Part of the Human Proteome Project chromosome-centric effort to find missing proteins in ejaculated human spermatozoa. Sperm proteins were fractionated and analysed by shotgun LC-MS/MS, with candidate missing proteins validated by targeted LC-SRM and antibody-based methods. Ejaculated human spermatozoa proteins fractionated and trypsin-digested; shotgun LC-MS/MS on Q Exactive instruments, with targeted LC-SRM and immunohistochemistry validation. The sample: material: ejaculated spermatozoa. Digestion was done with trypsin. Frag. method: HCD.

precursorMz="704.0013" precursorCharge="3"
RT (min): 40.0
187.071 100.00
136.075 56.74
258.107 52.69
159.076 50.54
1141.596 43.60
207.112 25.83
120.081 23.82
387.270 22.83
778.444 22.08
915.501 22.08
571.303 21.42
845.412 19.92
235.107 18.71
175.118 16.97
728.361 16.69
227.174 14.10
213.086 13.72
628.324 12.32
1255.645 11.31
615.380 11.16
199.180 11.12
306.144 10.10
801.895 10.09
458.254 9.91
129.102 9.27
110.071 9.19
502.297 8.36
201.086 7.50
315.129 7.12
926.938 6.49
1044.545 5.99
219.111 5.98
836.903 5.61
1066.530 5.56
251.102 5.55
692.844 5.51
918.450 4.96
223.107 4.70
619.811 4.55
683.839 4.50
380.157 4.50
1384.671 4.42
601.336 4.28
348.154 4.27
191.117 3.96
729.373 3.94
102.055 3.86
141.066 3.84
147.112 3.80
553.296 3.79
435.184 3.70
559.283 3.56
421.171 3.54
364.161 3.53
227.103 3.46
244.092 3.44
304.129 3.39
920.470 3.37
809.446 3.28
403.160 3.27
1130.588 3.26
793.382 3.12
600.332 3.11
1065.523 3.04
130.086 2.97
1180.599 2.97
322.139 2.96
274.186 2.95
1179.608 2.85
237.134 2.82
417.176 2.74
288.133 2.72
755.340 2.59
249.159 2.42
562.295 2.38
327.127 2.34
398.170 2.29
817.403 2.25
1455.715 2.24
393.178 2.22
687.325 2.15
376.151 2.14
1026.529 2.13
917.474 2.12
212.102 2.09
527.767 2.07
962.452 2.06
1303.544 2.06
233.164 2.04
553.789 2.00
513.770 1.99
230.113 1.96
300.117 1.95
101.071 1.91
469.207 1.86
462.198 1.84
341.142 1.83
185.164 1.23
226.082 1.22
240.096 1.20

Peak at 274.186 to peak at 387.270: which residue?
The gap equals 113.084 and corresponds to leucine or isoleucine (L/I), which has a residue mass of 113.084.

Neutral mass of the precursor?
2108.982 Da, which is the difference m/z − 1.00728 multiplied by 3.

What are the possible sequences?
* DAAYSFAENPEHYIDIVR [99%]

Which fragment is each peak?
Imm-E: 102.055
Imm-H: 110.071
Imm-F: 120.081
Imm-Y: 136.075
a2: 159.076
y1: 175.118
b2: 187.071
internal FA-CO: 191.117
internal AE: 201.086
internal AY-CO: 207.112
internal NP: 212.102
internal FA: 219.111
internal YS-CO: 223.107
internal EN-H2O: 226.082
internal PE: 227.103
a3: 230.113
internal AY: 235.107
b3-H2O: 240.096
internal EN: 244.092
internal YS: 251.102
b3: 258.107
y2: 274.186
internal AYS-H2O: 304.129
internal AAY: 306.144
internal AEN: 315.129
internal AYS: 322.139
internal ENP: 341.142
internal FAE: 348.154
internal PEH: 364.161
internal YSF-H2O: 380.157
y3: 387.270
a4: 393.178
internal YSF: 398.170
b4-H2O: 403.160
b4: 421.171
internal SFAE: 435.184
y7 2+: 458.254
internal FAEN: 462.198
internal AYSF: 469.207
y4: 502.297
y8-H2O 2+: 513.770
y9-H2O 2+: 562.295
y9 2+: 571.303
y5: 615.380
y10-NH3 2+: 619.811
y10 2+: 628.324
y11-H2O 2+: 683.839
y11 2+: 692.844
y12 2+: 728.361
y6: 778.444
y13-NH3 2+: 793.382
y13 2+: 801.895
y14-NH3 2+: 836.903
y14 2+: 845.412
y7: 915.501
y15 2+: 926.938
y8-H2O: 1026.529
y8: 1044.545
y9: 1141.596
y10: 1255.645
y11: 1384.671
y12: 1455.715